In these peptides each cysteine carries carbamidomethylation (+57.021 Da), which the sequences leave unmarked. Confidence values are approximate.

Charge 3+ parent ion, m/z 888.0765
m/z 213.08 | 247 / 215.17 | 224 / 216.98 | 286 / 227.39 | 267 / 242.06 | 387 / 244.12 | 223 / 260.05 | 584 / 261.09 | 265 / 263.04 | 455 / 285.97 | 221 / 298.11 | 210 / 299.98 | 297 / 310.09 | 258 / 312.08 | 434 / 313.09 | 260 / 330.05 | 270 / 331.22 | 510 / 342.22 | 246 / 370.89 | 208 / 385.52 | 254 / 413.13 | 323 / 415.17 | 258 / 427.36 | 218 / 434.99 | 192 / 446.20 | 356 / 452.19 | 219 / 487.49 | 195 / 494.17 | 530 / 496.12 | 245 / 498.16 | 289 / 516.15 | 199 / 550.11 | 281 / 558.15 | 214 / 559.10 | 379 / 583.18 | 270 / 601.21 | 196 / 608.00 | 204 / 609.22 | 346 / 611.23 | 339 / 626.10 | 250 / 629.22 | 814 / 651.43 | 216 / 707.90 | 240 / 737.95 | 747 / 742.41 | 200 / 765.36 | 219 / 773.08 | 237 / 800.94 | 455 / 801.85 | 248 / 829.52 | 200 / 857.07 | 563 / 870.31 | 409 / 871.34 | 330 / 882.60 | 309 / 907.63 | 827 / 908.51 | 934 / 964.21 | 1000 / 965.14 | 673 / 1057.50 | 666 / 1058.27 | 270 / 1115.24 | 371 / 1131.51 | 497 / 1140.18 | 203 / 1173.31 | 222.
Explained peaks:
y(2): 331.22
y(3): 494.17
y(4): 609.22
y(10)++: 651.43
y(11)++: 707.90
y(12)++: 765.36
y(14)++: 857.07
y(15)++: 907.63
y(16)++: 964.21
y(17)++: 1057.50
b(2): 263.04
b(4): 434.99
b(5): 550.11
b(13)++: 737.95
Suggested sequence: M[+15.9949]DGDDWLTIANIISDVYDDYRR
How sure: secure, 99%
Monoisotopic mass: 2661.2017 Da | Mass error: +2.2 ppm | Explained intensity: 30% | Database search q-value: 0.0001 | Taxon: Bacillus subtilis | Neutral mass: 2661.208 Da | Stretches of unproven order: M1-D2, G3-D4, I9-A10, S14-D18

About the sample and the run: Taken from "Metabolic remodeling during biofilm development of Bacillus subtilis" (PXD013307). Species of origin: Bacillus subtilis subsp. subtilis NCIB 3610 = ATCC 6051 = DSM 10. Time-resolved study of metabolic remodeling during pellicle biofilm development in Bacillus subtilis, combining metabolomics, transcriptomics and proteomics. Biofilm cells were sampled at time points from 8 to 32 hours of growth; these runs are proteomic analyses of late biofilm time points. Proteolysis was carried out with trypsin. Spectra were acquired by HCD fragmentation. Fragment tolerance: 0.5 m/z.